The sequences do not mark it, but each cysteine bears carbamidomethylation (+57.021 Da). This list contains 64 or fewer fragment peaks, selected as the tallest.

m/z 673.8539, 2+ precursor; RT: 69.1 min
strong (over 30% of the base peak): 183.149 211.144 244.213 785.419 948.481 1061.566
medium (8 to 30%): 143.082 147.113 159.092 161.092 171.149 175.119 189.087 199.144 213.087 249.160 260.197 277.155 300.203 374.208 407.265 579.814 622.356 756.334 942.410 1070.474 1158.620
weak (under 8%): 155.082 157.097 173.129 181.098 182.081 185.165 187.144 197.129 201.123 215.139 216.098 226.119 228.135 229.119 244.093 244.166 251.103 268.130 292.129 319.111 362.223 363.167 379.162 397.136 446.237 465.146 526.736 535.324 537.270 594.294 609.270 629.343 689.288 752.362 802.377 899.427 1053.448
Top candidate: STPLYYSQFLK (confidence 99%)
Modified residues: none; Explained intensity: 66%; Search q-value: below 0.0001; Source protein: Gelsolin repeat protein, putative (EHI_009570, C4LZ32); Species: Entamoeba histolytica; Observed mass: 1345.693 Da
Peak assignments:
- y1+, 147.11
- a2+, 161.09
- internal PL-CO, 183.15
- b2+, 189.09
- internal PL, 211.14
- internal SQ, 216.10
- internal LY-CO, 249.16
- internal YS, 251.10
- y2+, 260.20
- b3-H2O+, 268.13
- internal LY, 277.16
- internal SQF, 363.17
- internal PLY, 374.21
- internal YSQ, 379.16
- y3+, 407.27
- y4+, 535.32
- internal PLYY, 537.27
- y9++, 579.81
- y5+, 622.36
- internal PLYYSQ, 752.36
- y6+, 785.42
- y7+, 948.48
- y8+, 1061.57
- b9-NH3+, 1070.47
- y9+, 1158.62

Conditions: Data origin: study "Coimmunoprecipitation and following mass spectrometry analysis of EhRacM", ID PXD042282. The specimen is from Entamoeba histolytica HM-1:IMSS. Recorded for this sample: strain: HM-1:IMSS; material: trophozoites; genotype: HA-EhRacM overexpression; treatment: DSP crosslinking; medium: BIS medium; extract: anti-HA co-immunoprecipitation eluate. Enzyme: trypsin. Instrument | Orbitrap Fusion Lumos.